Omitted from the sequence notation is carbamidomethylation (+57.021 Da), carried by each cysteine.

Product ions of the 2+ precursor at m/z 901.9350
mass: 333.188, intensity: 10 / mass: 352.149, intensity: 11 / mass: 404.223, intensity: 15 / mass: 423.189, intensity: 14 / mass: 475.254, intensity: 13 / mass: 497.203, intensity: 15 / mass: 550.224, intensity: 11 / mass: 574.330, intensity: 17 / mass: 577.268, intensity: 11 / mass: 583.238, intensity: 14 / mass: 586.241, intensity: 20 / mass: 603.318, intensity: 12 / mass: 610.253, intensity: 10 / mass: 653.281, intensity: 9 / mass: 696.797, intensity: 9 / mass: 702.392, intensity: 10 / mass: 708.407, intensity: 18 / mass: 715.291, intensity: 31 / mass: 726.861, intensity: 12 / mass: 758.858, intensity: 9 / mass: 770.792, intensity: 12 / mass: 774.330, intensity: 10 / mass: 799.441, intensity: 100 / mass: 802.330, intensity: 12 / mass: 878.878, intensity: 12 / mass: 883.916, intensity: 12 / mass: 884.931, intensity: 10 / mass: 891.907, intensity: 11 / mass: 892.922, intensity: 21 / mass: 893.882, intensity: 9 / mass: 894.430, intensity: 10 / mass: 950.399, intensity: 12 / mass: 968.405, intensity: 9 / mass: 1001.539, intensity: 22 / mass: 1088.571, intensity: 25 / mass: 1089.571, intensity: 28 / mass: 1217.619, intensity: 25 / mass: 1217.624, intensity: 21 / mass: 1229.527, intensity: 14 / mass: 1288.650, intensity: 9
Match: YSTYAESTTPQGIAASR, secure
Modifications: none
Molecular formula: C77H119N21O29
Calculated mass: 1801.8483 Da
Backbone bonds with an ion: 10 of 16
Organism: Acetivibrio thermocellus
Peak annotations: y3+ (333.19), b3+ (352.15), y4+ (404.22), internal-STYA (423.19), b4-H2O+ (497.20), y6+ (574.33), b5+ (586.24), y7+ (702.39), b6+ (715.29), a7+ (774.33), y8+ (799.44), b7+ (802.33), prec-H2O++ (892.92), y10+ (1001.54), y11+ (1088.57), y11+ isotope (1089.57), y12+ (1217.62), b11+ (1229.53), y13+ (1288.65)

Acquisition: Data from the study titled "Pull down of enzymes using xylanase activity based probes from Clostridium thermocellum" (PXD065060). Sample species: Acetivibrio thermocellus DSM 2360. The protein sample was treated with trypsin for digestion. Tandem mass spectra were obtained on timsTOF HT.